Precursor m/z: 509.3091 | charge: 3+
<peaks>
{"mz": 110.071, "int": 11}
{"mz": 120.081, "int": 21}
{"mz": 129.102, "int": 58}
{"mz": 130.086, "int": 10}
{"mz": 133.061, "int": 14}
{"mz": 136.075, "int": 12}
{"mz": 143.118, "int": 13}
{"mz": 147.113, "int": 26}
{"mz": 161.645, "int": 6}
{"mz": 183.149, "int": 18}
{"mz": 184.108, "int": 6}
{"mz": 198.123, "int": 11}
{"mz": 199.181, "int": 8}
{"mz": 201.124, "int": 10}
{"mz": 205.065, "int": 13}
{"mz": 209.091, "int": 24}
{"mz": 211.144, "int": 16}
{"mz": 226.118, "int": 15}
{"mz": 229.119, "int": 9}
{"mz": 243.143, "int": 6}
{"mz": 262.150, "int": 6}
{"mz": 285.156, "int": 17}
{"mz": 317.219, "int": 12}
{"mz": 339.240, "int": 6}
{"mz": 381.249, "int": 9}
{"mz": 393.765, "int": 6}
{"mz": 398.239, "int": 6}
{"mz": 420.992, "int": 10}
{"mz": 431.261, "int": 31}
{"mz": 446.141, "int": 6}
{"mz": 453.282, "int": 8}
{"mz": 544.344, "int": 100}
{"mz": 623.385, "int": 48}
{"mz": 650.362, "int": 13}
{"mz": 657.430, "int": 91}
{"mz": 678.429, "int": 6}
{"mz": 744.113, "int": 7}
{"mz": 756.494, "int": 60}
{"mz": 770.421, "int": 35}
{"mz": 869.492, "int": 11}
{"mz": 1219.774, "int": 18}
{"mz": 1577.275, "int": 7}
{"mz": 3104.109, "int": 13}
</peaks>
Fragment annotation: 544.344 (y5), 657.430 (y6), 756.494 (y7), 129.102 (y1-18), 623.385 (b6), 770.421 (b7), 431.261 (y4), 147.113 (y1), 1219.774 (y12-64), 183.149 (internal PI-28), 285.156 (internal ING), 211.144 (internal PI), 226.118 (b2-17), 205.065 (internal GM[Oxidation]), 317.219 (y3), 869.492 (b8), 130.086 (y1-17), 381.249 (internal PILG), 453.282 (b4), 339.240 (internal KPI), 398.239 (internal IING), 243.143 (b2)
Rank 1: NKPILGM[Oxidation]VIINGLK [99%]
Modified residues: oxidation on M7; Formula: C69H124N18O18S; Cleavages seen: 9 of 13; Order not shown by the fragments: N1-K2, P3-I4, L5-G6, G12-L13

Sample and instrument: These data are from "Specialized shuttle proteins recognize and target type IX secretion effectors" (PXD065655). The sample was obtained from Flavobacterium johnsoniae. Sample details: strain: CJ1827 (streptomycin-resistant derivative of ATCC 17061); material: cell lysate; medium: Casitone Yeast Extract (CYE); extract: anti-GFP co-immunoprecipitation after DSSO cross-linking. Digestion of the proteins employed trypsin. The mass spectrometer was Q Exactive Plus. The peak lists were processed by MaxQuant, which moves fragments of known charge to their 1+ m/z.